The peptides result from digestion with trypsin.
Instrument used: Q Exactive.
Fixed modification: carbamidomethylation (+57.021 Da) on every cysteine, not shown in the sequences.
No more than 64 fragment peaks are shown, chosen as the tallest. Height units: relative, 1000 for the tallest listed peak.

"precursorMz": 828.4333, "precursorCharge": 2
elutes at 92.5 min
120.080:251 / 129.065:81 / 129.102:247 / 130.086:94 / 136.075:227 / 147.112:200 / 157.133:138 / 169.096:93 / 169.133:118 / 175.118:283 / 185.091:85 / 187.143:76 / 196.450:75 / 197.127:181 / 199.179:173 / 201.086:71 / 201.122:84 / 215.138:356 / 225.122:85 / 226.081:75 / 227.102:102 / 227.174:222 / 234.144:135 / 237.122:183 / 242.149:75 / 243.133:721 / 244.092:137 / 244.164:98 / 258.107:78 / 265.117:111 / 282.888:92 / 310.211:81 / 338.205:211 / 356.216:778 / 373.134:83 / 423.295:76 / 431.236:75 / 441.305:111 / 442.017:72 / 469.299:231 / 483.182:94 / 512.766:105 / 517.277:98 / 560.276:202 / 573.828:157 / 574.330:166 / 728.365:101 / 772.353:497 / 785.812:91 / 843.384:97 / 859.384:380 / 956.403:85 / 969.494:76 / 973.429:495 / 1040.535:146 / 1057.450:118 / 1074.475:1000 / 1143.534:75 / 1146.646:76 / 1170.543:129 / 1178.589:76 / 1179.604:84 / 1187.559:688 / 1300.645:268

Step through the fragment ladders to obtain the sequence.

The neutral mass of the precursor (m/z 828.4333, 2+) is 1654.852 Da.

y series (read from the C-terminus; start 19.018, water plus a proton):
y1 175.118: +156.100 = R
y3 431.236: +256.118 = a mass that would fit Q + Q
y4 560.276: +129.040 = E
y6 772.353: +212.077 = perhaps D + P (order unknown)
y7 859.384: +87.031 = S
y8 973.429: +114.045 = N
y9 1074.475: +101.046 = T
y10 1187.559: +113.084 = L/I
y11 1300.645: +113.086 = L/I
Remainder from the last y ion to MH+: 355.21 = a gap (residues unknown)

Take a proton (1.007) as the start and read the b series from the N-terminus:
b2 243.133: +242.126 = perhaps E + L/I, or K + N (order unknown)
b3 356.216: +113.083 = L/I
b4 469.299: +113.083 = L/I

These steps get as far as <242.126>LLLTNS<212.077>E<256.118>R, leaving the gaps open. L is written for L/I.

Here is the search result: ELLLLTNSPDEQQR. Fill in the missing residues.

Gap 242.126 -> EL (242.127)
Gap 212.077 -> PD (212.080)
Gap 256.118 -> QQ (256.117)
Its calculated mass is 1654.853 Da, and the precursor gives 1654.852.

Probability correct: 99%
Ion assignments: 175.12 = y1, 185.09 = int SP, 199.18 = int LL-CO, 215.14 = a2, 225.12 = b2-H2O, 227.17 = int LL, 243.13 = b2, 258.11 = int EQ, 338.21 = b3-H2O, 356.22 = b3, 373.13 = int DEQ, 431.24 = y3, 441.31 = a4, 469.30 = b4, 560.28 = y4, 772.35 = y6, 859.38 = y7, 956.40 = y8-NH3, 973.43 = y8, 1057.45 = y9-NH3, 1074.48 = y9, 1170.54 = y10-NH3, 1187.56 = y10, 1300.65 = y11